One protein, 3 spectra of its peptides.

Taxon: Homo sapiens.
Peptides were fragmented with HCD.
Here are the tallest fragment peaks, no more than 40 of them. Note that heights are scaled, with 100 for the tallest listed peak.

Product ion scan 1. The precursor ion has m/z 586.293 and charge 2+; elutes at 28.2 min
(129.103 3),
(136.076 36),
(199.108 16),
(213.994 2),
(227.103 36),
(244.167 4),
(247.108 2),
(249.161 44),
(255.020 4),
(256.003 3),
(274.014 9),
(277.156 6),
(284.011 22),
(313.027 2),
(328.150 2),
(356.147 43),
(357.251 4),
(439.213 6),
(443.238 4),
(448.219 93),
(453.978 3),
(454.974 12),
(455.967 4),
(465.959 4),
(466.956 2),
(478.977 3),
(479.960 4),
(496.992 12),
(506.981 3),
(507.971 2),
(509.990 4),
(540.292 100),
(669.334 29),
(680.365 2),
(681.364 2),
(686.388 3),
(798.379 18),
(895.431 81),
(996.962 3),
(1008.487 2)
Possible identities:
1. YLPEEPGPGGR, probability 99%
Marked peaks:
(129.103 3) [unassigned],
(136.076 36) [imm Y],
(199.108 16) [int PE-CO],
(213.994 2) [unassigned],
(227.103 36) [int PE],
(244.167 4) [unassigned],
(247.108 2) [unassigned],
(249.161 44) [a2+],
(255.020 4) [unassigned],
(256.003 3) [unassigned],
(274.014 9) [unassigned],
(277.156 6) [b2+],
(284.011 22) [unassigned],
(313.027 2) [unassigned],
(328.150 2) [unassigned],
(356.147 43) [int PEE],
(357.251 4) [unassigned],
(439.213 6) [y9-H2O++],
(443.238 4) [y5+],
(448.219 93) [y9++],
(453.978 3) [unassigned],
(454.974 12) [unassigned],
(455.967 4) [unassigned],
(465.959 4) [unassigned],
(466.956 2) [unassigned],
(478.977 3) [unassigned],
(479.960 4) [unassigned],
(496.992 12) [unassigned],
(506.981 3) [unassigned],
(507.971 2) [unassigned],
(509.990 4) [unassigned],
(540.292 100) [y6+],
(669.334 29) [y7+],
(680.365 2) [unassigned],
(681.364 2) [unassigned],
(686.388 3) [unassigned],
(798.379 18) [y8+],
(895.431 81) [y9+],
(996.962 3) [unassigned],
(1008.487 2) [unassigned]

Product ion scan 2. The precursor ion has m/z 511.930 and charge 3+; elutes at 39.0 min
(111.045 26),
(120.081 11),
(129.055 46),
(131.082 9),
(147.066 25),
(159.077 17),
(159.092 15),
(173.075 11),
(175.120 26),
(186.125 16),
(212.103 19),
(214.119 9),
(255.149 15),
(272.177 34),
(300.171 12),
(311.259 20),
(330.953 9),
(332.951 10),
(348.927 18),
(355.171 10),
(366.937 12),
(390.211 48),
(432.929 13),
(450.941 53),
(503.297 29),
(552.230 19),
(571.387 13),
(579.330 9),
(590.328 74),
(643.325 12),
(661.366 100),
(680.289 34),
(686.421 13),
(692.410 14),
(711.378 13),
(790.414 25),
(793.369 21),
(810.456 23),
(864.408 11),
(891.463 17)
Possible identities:
1. WLSAGQTEASLSQR, probability 99%
Marked peaks:
(111.045 26) [unassigned],
(120.081 11) [unassigned],
(129.055 46) [unassigned],
(131.082 9) [int SA-CO],
(147.066 25) [unassigned],
(159.077 17) [int SA],
(159.092 15) [imm W],
(173.075 11) [unassigned],
(175.120 26) [y1+],
(186.125 16) [unassigned],
(212.103 19) [unassigned],
(214.119 9) [unassigned],
(255.149 15) [unassigned],
(272.177 34) [a2+],
(300.171 12) [b2+],
(311.259 20) [unassigned],
(330.953 9) [unassigned],
(332.951 10) [unassigned],
(348.927 18) [unassigned],
(355.171 10) [unassigned],
(366.937 12) [unassigned],
(390.211 48) [y3+],
(432.929 13) [unassigned],
(450.941 53) [unassigned],
(503.297 29) [y4+],
(552.230 19) [unassigned],
(571.387 13) [unassigned],
(579.330 9) [unassigned],
(590.328 74) [y5+],
(643.325 12) [b6+],
(661.366 100) [y6+],
(680.289 34) [unassigned],
(686.421 13) [unassigned],
(692.410 14) [unassigned],
(711.378 13) [unassigned],
(790.414 25) [y7+],
(793.369 21) [unassigned],
(810.456 23) [unassigned],
(864.408 11) [unassigned],
(891.463 17) [y8+]

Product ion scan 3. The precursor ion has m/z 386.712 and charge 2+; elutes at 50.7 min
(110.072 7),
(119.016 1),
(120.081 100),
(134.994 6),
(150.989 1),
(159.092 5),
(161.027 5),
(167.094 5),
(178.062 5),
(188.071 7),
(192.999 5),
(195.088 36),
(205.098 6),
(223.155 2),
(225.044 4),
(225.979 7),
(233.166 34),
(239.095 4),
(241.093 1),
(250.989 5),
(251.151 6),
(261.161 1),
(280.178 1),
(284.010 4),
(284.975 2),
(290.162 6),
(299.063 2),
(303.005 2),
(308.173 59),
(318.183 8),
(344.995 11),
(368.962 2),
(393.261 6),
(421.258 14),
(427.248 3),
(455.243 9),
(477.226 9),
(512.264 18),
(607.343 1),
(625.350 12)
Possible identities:
1. FLGHLW, probability 95%
Marked peaks:
(110.072 7) [imm H],
(119.016 1) [unassigned],
(120.081 100) [imm F],
(134.994 6) [unassigned],
(150.989 1) [unassigned],
(159.092 5) [imm W],
(161.027 5) [unassigned],
(167.094 5) [int GH-CO],
(178.062 5) [unassigned],
(188.071 7) [unassigned],
(192.999 5) [unassigned],
(195.088 36) [int GH],
(205.098 6) [y1+],
(223.155 2) [int HL-CO],
(225.044 4) [unassigned],
(225.979 7) [unassigned],
(233.166 34) [a2+],
(239.095 4) [unassigned],
(241.093 1) [unassigned],
(250.989 5) [unassigned],
(251.151 6) [int HL],
(261.161 1) [b2+],
(280.178 1) [unassigned],
(284.010 4) [unassigned],
(284.975 2) [unassigned],
(290.162 6) [unassigned],
(299.063 2) [unassigned],
(303.005 2) [unassigned],
(308.173 59) [int LGH],
(318.183 8) [b3+],
(344.995 11) [unassigned],
(368.962 2) [unassigned],
(393.261 6) [unassigned],
(421.258 14) [int LGHL],
(427.248 3) [a4+],
(455.243 9) [b4+],
(477.226 9) [unassigned],
(512.264 18) [y4+],
(607.343 1) [unassigned],
(625.350 12) [y5+]

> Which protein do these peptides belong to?
Autophagy-related protein 9B (ATG9B, Q674R7).

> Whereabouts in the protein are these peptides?
YLPEEPGPGGR (599-609), WLSAGQTEASLSQR (685-698), FLGHLW (727-732).

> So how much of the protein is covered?
31 of the 924 residues, or 3%.